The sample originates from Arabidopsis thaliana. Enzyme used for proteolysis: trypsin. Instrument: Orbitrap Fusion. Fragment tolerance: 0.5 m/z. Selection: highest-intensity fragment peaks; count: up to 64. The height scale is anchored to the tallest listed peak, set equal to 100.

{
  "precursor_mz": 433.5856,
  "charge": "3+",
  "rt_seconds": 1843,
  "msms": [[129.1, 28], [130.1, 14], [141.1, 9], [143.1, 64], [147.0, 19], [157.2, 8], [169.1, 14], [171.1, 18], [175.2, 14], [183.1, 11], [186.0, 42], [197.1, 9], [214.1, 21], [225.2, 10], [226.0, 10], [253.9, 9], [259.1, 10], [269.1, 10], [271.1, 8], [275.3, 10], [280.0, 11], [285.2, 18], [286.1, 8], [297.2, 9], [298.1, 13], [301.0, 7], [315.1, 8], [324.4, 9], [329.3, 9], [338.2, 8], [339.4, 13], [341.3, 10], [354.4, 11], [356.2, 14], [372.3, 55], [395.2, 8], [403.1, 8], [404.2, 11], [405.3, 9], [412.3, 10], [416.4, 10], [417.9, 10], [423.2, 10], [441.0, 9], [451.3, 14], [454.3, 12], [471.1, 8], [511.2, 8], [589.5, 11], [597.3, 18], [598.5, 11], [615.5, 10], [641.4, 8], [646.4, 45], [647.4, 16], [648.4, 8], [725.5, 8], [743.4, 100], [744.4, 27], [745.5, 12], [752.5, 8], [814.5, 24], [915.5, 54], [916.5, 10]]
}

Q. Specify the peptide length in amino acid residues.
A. Its length is 14 residues.

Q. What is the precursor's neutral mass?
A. Evaluating 3 × (m/z − 1.00728) gives 1297.735 Da.

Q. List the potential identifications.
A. AVNVTAPGGGSLKK (prob. 0.99)

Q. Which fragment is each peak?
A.
- y1-H2O, 129.1
- a2, 143.1
- y1, 147.0
- b2, 171.1
- y2, 275.3
- b3, 285.2
- b8++ or a4, 356.2
- y8++, 372.3
- y6, 589.5
- y7, 646.4
- y7 13C, 647.4
- y8-H2O, 725.5
- y8, 743.4
- y8 13C, 744.4
- y9, 814.5
- y10, 915.5
- y10 13C, 916.5

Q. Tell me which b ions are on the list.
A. b2 and b3.

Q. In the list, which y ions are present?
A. y1, y2, y6, y7, y8, y9 and y10.

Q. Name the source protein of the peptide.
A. Cold shock protein 1 (CSP1, O65639), residues 71 to 84 (shared; other genes: 4).

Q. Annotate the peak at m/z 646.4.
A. The peak at m/z 646.4 comes from y7, that is, the last 7 residues (GGGSLKK), charge 1+.